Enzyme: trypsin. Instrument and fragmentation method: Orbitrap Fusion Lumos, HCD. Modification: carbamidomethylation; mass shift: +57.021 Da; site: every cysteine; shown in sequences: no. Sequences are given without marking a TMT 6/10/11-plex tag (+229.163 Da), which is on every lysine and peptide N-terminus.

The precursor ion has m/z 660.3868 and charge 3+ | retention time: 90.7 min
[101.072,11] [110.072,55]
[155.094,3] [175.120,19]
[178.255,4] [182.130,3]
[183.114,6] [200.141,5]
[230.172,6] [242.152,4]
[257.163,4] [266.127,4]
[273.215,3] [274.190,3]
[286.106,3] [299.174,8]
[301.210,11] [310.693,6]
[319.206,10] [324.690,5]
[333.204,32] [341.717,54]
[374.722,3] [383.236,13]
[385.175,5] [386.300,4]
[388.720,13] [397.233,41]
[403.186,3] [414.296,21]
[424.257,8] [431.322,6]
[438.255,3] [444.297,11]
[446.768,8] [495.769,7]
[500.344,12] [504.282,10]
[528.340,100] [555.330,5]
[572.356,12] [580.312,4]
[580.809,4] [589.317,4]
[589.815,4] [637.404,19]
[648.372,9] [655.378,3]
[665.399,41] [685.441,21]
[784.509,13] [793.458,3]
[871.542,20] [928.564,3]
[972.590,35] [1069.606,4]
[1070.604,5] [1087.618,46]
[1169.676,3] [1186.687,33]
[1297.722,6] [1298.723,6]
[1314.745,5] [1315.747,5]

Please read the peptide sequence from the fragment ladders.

The precursor ion (m/z 660.3868, charge 3+) has a neutral mass of 1978.139 Da.

y ladder from the C-terminus, baseline water + proton = 19.018:
y1 175.120: +156.102 = R
y2 274.190: +99.070 = V
y4 444.297: +170.107 = a mass that would fit A + V, or G + L/I
y5 572.356: +128.059 = Q
y6 685.441: +113.085 = L/I
y7 784.509: +99.068 = V
y8 871.542: +87.033 = S
y9 972.590: +101.048 = T
y10 1087.618: +115.028 = D
y11 1186.687: +99.069 = V
y12 1314.745: +128.058 = Q
Final y -> MH+: 664.40 = an unassigned stretch

b ions: N-terminus first, starting mass one proton (1.007):
b1 301.210: +300.203 = A with the terminal +229.16
b2 414.296: +113.086 = L/I
b3 528.340: +114.044 = N
b4 665.399: +137.059 = H
b5 793.458: +128.059 = Q

Sequence with mass gaps: ALNHQVDTSVLQ<170.107>VR. L = Leu or Ile.

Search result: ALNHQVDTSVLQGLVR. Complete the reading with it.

GL weighs 170.106, for the gap of 170.107.
Calculated mass 1978.116 Da; observed 1978.139 Da.

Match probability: 0.99
Fragment ions:
- 528.340: b3
- 110.072: H immonium
- 1087.618: y10
- 397.233: b5++
- 665.399: b4
- 972.590: y9
- 1186.687: y11
- 333.204: b4++
- 414.296: b2
- 685.441: y6
- 871.542: y8
- 175.120: y1
- 637.404: a4
- 784.509: y7
- 388.720: b5-NH3++
- 500.344: a3
- 572.356: y5
- 101.072: Q immonium
- 301.210: b1
- 444.297: y4
- 504.282: b7++
- 648.372: b4-NH3
- 299.174: int. LQG
- 446.768: b6++
- 495.769: b7-NH3++
- 230.172: whole tag
- 1298.723: y12-NH3 isotope
- 1297.722: y12-NH3
- 1315.747: y12 isotope
- 555.330: y5-NH3
- 1314.745: y12
- 324.690: b4-NH3++
- 1070.604: y10-H2O isotope
- 257.163: y2-NH3
- 386.300: a2
- 266.127: int. HQ
- 242.152: int. LQ
- 589.815: b9-H2O++ isotope
- 589.317: b9-H2O++
- 1069.606: y10-H2O
- 793.458: b5
- 403.186: int. VDTS
- 273.215: a1
- 438.255: b6-NH3++
- 274.190: y2